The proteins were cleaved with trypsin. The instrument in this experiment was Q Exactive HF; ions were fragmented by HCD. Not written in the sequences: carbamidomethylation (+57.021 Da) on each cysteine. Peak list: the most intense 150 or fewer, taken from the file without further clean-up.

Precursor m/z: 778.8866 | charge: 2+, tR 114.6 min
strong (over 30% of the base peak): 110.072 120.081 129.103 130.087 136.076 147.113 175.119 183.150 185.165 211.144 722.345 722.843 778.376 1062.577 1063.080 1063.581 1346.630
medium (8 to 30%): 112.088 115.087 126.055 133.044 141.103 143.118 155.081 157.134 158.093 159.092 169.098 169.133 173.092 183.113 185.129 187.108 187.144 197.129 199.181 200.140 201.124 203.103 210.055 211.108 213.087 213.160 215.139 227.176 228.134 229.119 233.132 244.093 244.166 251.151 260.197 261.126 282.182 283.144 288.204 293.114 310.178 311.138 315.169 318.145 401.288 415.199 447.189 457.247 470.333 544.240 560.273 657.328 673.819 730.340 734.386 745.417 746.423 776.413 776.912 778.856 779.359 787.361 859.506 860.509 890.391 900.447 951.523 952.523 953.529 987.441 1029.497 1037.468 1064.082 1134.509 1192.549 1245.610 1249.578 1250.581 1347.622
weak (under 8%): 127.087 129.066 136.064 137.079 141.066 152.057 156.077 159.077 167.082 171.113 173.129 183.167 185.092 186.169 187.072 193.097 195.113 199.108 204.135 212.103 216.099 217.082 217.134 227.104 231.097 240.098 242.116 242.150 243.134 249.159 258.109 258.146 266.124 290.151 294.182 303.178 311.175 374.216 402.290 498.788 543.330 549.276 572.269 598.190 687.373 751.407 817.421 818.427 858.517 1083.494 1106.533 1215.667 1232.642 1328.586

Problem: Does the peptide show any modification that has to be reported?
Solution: Nope.

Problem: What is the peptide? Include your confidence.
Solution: LPPGYELGGTDFYK
Reliability: confident, 99%

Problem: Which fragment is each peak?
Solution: 147.113: y1, 310.178: y2, 457.247: y3, 572.269: y4, 730.340: y6, 787.361: y7, 900.447: y8, 1029.497: y9, 1192.549: y10, 1249.578: y11, 1346.630: y12, 673.819: y12²⁺, 722.345: y13²⁺, 211.144: b2, 657.328: b6, 129.103: y1-H2O, 130.087: y1-NH3, 183.150: a2, 216.099: int GGT, 228.134: int LGG, 318.145: int PGY, 415.199: int PPGY, 447.189: int PGYE, 544.240: int PPGYE, 560.273: int PGYEL, 120.081: imm. F, 136.076: imm. Y, 137.079: imm. Y iso1, 722.843: y13²⁺ iso1, 1250.581: y11 iso1, 1347.622: y12 iso1

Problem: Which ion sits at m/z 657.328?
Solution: Peak at m/z 657.328, assigned b6: the first 6 residues (LPPGYE), charge 1+.

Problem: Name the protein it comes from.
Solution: Zasp-like motif domain-containing protein (pqn-22, H2KZA3, Caenorhabditis elegans), residues 293 to 306.

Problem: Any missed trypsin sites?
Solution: Zero missed sites.

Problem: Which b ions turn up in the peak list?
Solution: b2 and b6.